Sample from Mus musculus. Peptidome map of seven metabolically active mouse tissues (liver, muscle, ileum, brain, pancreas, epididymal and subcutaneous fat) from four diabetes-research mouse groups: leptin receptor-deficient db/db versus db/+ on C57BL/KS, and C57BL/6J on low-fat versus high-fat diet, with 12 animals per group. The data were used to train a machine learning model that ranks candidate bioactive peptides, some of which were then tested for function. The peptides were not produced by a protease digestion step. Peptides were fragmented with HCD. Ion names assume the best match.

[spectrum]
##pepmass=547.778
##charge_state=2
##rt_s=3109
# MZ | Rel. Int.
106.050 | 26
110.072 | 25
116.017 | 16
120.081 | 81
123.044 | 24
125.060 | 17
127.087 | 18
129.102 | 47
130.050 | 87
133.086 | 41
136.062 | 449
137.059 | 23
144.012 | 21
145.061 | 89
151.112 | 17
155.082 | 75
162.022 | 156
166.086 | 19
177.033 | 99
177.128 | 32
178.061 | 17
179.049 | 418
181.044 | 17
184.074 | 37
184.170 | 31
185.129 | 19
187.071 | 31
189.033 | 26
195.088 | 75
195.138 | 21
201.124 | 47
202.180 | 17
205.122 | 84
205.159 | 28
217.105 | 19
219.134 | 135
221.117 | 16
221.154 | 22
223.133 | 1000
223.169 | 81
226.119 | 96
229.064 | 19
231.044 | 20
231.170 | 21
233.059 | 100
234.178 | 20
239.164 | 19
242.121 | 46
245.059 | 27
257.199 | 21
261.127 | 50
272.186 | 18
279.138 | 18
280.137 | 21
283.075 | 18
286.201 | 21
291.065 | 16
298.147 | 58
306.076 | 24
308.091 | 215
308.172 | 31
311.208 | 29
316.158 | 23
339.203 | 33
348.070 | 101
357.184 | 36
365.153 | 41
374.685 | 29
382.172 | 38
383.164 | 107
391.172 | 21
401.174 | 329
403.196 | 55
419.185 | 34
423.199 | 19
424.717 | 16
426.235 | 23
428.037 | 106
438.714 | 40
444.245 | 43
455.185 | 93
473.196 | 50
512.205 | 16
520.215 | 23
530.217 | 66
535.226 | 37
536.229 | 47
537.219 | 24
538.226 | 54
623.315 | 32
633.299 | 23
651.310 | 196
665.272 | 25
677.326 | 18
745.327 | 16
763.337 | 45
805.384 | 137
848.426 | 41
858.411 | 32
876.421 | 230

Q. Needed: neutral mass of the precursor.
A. M = (m/z − 1.00728) × 2 = 1093.541 Da.

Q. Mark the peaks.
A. 106.05 y1 +S; 219.13 y2 +L; 444.25 y5 +PGA; 195.09 b2 +GH; 308.17 b3 +L; 423.20 b4 +D; 538.23 b5 +D; 651.31 b6 +L; 374.69 b7^2 +P; 805.38 b8 +G; 403.20 b8^2; 876.42 b9 +A; 438.71 b9^2; 201.12 y2-18; 426.24 y5-18; 520.22 b5-18; 633.30 b6-18; 858.41 b9-18; 623.32 a6; 848.43 a9; 110.07 H immonium

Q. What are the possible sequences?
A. GHLDDLPGALS
P(correct): 99%